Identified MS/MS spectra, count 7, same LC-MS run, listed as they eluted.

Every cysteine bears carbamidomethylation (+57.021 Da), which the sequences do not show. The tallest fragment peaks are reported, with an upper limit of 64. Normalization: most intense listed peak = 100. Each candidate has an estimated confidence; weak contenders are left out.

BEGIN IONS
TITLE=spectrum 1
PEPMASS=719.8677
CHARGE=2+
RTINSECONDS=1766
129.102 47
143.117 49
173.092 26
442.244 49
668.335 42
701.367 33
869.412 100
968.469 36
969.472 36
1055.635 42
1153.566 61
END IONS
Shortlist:
1) ATIGQVSNPEHGTK, probable, 90%
Precursor error: -0.2 ppm; Intensity explained: 76%
Matched peaks: y4 (442.244); y6 (668.335); y8 (869.412); y9 (968.469); y11 (1153.566); b2 (173.092); y1-H2O (129.102); y9 isotope (969.472)

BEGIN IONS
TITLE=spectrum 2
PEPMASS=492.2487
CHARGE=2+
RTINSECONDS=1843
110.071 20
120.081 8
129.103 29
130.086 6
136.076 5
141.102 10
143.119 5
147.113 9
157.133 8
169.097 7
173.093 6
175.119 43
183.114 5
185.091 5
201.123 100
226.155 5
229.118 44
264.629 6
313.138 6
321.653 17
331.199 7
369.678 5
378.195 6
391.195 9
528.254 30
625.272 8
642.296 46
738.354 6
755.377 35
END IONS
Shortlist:
1) DLLNHTDR, confident, 99%
Precursor error: -0.4 ppm; Intensity explained: 77%
Matched peaks: y1 (175.119); y3 (391.195); y4 (528.254); y4++ (264.629); y5 (642.296); y5++ (321.653); y6 (755.377); y6++ (378.195); b2 (229.118); y5-NH3 (625.272); y5-NH3++ (313.138); y6-NH3 (738.354); y6-NH3++ (369.678); a2 (201.123); Imm-H (110.071)

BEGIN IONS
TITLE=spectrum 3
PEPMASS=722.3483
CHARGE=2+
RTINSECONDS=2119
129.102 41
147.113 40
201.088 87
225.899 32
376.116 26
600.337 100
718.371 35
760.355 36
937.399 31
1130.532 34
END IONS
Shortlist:
1) AEINQQCPNELK, probable, 90%
Precursor error: -0.2 ppm; Intensity explained: 65%
Matched peaks: y1 (147.113); y5 (600.337); y9 (1130.532); b2 (201.088); y1-H2O (129.102)

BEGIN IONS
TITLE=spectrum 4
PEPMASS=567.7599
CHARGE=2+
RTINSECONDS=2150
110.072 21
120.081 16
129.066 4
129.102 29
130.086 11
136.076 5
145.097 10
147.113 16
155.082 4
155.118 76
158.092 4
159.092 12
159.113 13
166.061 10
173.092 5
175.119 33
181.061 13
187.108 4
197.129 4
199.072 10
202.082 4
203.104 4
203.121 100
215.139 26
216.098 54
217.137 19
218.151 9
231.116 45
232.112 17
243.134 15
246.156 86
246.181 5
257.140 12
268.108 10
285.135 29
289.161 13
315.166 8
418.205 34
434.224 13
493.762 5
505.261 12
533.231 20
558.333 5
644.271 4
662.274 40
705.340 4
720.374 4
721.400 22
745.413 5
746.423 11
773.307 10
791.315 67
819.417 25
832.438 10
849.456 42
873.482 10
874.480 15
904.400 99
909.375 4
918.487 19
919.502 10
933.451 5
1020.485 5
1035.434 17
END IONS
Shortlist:
1) VMLEEDGDAR, confident, 99%
Precursor error: +2.6 ppm; Intensity explained: 47%
Matched peaks: y1 (175.119); y2 (246.156); y4 (418.205); y5 (533.231); y6 (662.274); y7 (791.315); y8 (904.400); y9 (1035.434); b2 (231.116); y1-NH3 (158.092); y7-H2O (773.307); a2 (203.121); int LE-CO (215.139); int LE (243.134)

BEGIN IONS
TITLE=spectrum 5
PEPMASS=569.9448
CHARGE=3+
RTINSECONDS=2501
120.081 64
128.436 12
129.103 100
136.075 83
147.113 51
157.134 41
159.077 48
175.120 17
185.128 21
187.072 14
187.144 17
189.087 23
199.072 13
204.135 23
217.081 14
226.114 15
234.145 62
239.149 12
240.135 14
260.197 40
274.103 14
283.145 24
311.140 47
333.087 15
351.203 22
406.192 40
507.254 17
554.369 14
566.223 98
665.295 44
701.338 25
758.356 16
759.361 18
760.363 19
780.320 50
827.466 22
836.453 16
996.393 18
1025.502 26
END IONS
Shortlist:
1) KQLALSADTDVCGDSK, confident, 99%
Precursor error: -1.1 ppm; Intensity explained: 50%
Matched peaks: y1 (147.113); y2 (234.145); y4 (406.192); y5 (566.223); y6 (665.295); y7 (780.320); y9 (996.393); b5 (554.369); b8 (827.466); y1-H2O (129.103); b2-H2O (239.149); b2-NH3 (240.135); b2-H2O++ (120.081); int SAD (274.103); int CGD (333.087)

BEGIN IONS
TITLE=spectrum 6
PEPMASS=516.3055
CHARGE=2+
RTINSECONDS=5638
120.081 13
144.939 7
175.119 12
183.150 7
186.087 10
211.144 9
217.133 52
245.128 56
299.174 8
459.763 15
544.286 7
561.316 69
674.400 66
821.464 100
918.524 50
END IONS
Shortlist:
1) IPFIWSLR, confident, 99%
Precursor error: +0.1 ppm; Intensity explained: 95%
Matched peaks: y1 (175.119); y4 (561.316); y5 (674.400); y6 (821.464); y7 (918.524); y7++ (459.763); b2 (211.144); y4-NH3 (544.286); a2 (183.150); int PF-CO (217.133); int PF (245.128); Imm-F (120.081)

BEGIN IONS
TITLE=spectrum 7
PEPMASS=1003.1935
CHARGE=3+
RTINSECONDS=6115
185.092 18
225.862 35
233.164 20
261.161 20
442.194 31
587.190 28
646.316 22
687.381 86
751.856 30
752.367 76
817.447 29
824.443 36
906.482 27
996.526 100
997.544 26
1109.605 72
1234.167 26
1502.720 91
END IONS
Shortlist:
1) SPQEVFEALKNQTVDLVLTAHPTQSVR, probable, 90%
Precursor error: -6.2 ppm; Intensity explained: 51%
Matched peaks: y6 (687.381); y7 (824.443); y9 (996.526); y10 (1109.605); y22++ (1234.167); b2 (185.092); b4 (442.194); b18-H2O++ (997.544)

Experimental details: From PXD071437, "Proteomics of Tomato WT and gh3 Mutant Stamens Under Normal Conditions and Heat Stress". Organism(s): Solanum lycopersicum. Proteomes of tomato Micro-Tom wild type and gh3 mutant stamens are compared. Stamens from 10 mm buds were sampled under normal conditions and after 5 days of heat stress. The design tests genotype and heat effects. Sample conditions: strain: Micro-Tom; material: stamens from 10 mm floral buds. Proteins were cut into peptides with trypsin. Data were collected on Q Exactive.